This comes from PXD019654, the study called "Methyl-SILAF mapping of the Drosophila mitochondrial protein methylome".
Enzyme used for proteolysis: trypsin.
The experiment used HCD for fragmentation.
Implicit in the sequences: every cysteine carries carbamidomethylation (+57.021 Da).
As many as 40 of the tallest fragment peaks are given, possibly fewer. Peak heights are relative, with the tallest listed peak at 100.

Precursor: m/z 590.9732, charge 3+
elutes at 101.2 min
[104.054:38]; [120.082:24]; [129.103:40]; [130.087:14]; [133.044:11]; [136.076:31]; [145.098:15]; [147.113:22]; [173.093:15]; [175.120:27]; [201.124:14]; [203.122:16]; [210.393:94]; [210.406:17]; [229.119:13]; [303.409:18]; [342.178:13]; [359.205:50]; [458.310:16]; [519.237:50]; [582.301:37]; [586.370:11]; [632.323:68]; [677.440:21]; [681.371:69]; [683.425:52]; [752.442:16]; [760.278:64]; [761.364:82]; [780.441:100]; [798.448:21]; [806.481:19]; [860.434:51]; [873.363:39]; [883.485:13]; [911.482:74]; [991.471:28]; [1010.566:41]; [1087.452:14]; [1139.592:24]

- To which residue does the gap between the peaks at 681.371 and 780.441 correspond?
  A gap of 99.070 fits valine (V), residue mass 99.068.

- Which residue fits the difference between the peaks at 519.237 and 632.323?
  Delta = 113.086; match: leucine or isoleucine (L/I) (residue mass 113.084).

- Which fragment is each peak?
  175.120 (y1+); 359.205 (y3+); 519.237 (y4+); 632.323 (y5+); 761.364 (y6+); 860.434 (y7+); 991.471 (y8+); 582.301 (b5+); 681.371 (b6+); 780.441 (b7+); 911.482 (b8+); 1139.592 (b10+); 342.178 (y3-NH3+); 752.442 (a7+); 883.485 (a8+); 201.124 (internal VE-CO); 229.119 (internal VE); 104.054 (immonium M); 133.044 (immonium C(cam))

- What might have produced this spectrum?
  NVRPDVVMVELCPSR (99%)

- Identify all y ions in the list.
  y1, y3, y4, y5, y6, y7 and y8.

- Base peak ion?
  mz=780.441; ion=b7+; description=the first 7 residues (NVRPDVV), charge 1+